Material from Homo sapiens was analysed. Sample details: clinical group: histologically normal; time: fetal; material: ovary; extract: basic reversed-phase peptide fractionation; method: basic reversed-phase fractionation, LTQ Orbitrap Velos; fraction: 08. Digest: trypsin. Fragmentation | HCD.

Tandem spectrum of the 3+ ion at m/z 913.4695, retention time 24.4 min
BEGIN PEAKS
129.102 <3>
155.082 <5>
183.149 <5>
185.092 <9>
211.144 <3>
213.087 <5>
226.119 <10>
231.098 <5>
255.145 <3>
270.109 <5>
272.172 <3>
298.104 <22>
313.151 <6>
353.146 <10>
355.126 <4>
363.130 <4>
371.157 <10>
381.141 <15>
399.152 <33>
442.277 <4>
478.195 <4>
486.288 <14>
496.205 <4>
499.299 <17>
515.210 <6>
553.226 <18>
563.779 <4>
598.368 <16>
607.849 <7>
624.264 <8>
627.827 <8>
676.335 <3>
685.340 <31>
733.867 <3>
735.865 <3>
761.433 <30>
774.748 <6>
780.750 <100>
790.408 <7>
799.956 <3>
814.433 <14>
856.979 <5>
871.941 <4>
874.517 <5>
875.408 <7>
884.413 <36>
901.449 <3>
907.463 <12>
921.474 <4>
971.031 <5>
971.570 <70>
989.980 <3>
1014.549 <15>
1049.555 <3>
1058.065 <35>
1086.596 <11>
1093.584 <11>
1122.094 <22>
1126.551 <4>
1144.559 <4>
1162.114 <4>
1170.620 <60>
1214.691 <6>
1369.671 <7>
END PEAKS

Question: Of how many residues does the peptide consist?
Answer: Peptide length = 26 residues.

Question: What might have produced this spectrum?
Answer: [Gln->pyro-Glu]-QGETPGASSDLNRLDKDPIYVGGLPR, probability 0.99

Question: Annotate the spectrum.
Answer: 155.082 int. PG | 183.149 int. PI-CO | 185.092 int. DP-CO | 211.144 int. PI | 213.087 int. DP | 226.119 int. PGA | 231.098 int. ET | 255.145 y2-NH3 | 270.109 a3 | 272.172 y2 | 298.104 b3 | 313.151 int. PGAS | 371.157 a4 | 381.141 b4-H2O | 399.152 b4 | 442.277 y4 | 478.195 b5-H2O | 486.288 y9 2+ | 496.205 b5 | 499.299 y5 | 515.210 int. PGASSD | 553.226 b6 | 598.368 y6 | 607.849 y11 2+ | 624.264 b7 | 761.433 y7 | 799.956 y14 2+ | 814.433 y23 3+ | 856.979 y15 2+ | 874.517 y8 | 875.408 b17-H2O 2+ | 884.413 b17 2+ | 907.463 precursor-H2O 3+ | 971.031 y17 2+ | 971.570 y9 | 1014.549 y18 2+ | 1049.555 y19-NH3 2+ | 1058.065 y19 2+ | 1086.596 y10 | 1093.584 y20 2+ | 1122.094 y21 2+ | 1162.114 y22-NH3 2+ | 1170.620 y22 2+ | 1214.691 y11